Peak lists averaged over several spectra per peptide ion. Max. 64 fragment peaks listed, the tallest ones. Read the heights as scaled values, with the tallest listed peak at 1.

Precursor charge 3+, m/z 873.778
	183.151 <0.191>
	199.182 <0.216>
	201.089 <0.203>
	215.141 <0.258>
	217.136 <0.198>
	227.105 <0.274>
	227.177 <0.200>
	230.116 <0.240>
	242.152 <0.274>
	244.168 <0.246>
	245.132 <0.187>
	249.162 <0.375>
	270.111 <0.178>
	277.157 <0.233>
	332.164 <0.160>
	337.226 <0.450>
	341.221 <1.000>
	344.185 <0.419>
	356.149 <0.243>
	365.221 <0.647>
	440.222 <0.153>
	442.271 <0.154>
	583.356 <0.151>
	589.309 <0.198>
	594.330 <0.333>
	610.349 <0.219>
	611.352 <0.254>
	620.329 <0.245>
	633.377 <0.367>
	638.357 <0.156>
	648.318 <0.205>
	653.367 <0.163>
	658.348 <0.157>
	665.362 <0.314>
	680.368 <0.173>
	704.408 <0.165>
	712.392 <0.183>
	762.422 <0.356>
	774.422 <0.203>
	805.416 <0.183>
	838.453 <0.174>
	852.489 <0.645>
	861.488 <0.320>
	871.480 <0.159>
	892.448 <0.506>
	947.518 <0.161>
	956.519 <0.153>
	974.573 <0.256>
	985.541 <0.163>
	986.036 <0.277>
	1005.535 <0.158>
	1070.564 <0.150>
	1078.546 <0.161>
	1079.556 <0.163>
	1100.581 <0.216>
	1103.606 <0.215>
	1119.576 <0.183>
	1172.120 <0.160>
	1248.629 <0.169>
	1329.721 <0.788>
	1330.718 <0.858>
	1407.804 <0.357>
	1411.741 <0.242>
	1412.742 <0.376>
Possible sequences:
#1 ILSPATEPSQVTFENLSFSETPPK | near certain, 99%
Mods: none
Elemental formula: C118H183N27O40
Calculated monoisotopic mass: 2618.3116 Da
Cleavages seen: 12 of 23
Organism: Escherichia coli
Order not fixed by the main ion series: S3-T6, P8-F13, S19-E20, P23-K24
What each peak is:
* 244.168 = y2 +PK
* 341.221 = y3 +P
* 442.271 = y4 +T
* 658.348 = y6 +SE
* 805.416 = y7 +F
* 892.448 = y8 +S
* 1005.535 = y9 +L
* 1119.576 = y10 +N
* 1248.629 = y11 +E
* 227.177 = b2 +IL
* 583.356 = b6
* 712.392 = b7 +E
* 277.157 = y5-H2O++
* 199.182 = a2

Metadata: Origin (species): Escherichia coli. How were the ions fragmented? By HCD.